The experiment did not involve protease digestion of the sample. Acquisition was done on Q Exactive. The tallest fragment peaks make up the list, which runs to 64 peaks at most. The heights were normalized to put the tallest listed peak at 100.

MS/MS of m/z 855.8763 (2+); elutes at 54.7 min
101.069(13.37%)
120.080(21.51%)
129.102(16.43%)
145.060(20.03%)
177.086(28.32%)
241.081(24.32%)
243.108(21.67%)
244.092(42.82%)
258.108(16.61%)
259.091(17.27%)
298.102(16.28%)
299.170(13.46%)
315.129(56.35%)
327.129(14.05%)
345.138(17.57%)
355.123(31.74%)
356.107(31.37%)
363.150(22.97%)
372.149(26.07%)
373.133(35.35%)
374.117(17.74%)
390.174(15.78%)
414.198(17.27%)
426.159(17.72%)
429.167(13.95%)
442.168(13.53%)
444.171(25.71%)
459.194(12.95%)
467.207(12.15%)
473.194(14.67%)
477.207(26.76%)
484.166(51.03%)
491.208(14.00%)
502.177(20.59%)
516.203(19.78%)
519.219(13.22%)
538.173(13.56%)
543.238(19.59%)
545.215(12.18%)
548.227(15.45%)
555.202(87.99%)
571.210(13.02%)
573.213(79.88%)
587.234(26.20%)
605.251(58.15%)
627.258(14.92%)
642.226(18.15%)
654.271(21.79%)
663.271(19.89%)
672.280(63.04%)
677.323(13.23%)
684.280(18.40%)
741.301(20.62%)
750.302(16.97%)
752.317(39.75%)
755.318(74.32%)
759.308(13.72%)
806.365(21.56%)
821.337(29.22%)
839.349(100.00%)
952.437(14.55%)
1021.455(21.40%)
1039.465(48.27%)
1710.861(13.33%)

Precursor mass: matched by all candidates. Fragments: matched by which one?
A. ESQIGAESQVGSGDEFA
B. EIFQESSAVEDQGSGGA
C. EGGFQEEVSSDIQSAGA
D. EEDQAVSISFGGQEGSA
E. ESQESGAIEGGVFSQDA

(D)

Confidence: 99%
Peak identities: {"immonium Q": 101.069, "immonium F": 120.080, "int(GS)": 145.060, "y2": 177.086, "b2-H2O": 241.081, "int(GGQ)": 243.108, "int(DQ)": 244.092, "int(QE)": 258.108, "b2": 259.091, "int(QAV)": 299.170, "int(DQA)": 315.129, "y4-H2O": 345.138, "int(EDQ-H2O)": 355.123, "b3-H2O": 356.107, "y4": 363.150, "int(GGQE)": 372.149, "int(EDQ)": 373.133, "b3": 374.117, "int(FGGQ)": 390.174, "int(DQAV)": 414.198, "int(EDQA)": 444.171, "y5-H2O": 473.194, "b4-H2O": 484.166, "y5": 491.208, "b4": 502.177, "a5": 545.215, "y6": 548.227, "b5-H2O": 555.202, "b5": 573.213, "y7-H2O": 587.234, "y7": 605.251, "b6-H2O": 654.271, "b6": 672.280, "b7-H2O": 741.301, "y8": 752.317, "b7": 759.308, "y9-H2O": 821.337, "y9": 839.349, "y10": 952.437, "y11-H2O": 1021.455, "y11": 1039.465}